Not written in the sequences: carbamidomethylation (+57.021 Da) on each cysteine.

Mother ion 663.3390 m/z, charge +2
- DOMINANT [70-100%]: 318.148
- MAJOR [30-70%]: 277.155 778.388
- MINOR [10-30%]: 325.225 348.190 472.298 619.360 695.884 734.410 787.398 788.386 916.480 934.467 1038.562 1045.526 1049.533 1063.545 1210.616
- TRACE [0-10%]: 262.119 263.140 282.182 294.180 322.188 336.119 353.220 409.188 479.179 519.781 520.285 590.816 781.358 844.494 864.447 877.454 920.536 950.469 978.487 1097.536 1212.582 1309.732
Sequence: IYAEDPVKFFP
Confidence in the match: confident, 99%
PTMs: none
Chemical formula: C66H92N12O17
Bonds covered: 8 of 10
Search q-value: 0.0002
Cleavage: one end was not made by the enzyme
Stretches of unproven order: E4-D5, P6-V7
Fragment annotation: 277.155 = b2, 1063.545 = b9, 1210.616 = b10, 619.360 = internal PVKFF, 734.410 = y6, 325.225 = internal PVK, 788.386 = b7, 1049.533 = y9, 916.480 = b8, 1045.526 = b9-H2O, 348.190 = b3, 1212.582 = y10, 263.140 = y2, 978.487 = y8, 479.179 = internal YAED

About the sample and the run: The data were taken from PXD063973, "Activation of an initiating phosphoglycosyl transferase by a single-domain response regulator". Source organism: Myxococcus xanthus DK 1622. Sample details: strain: DK1622 background; material: cells. Protein cleavage by trypsin. Fragment spectra were generated by HCD and measured on Orbitrap Exploris 480.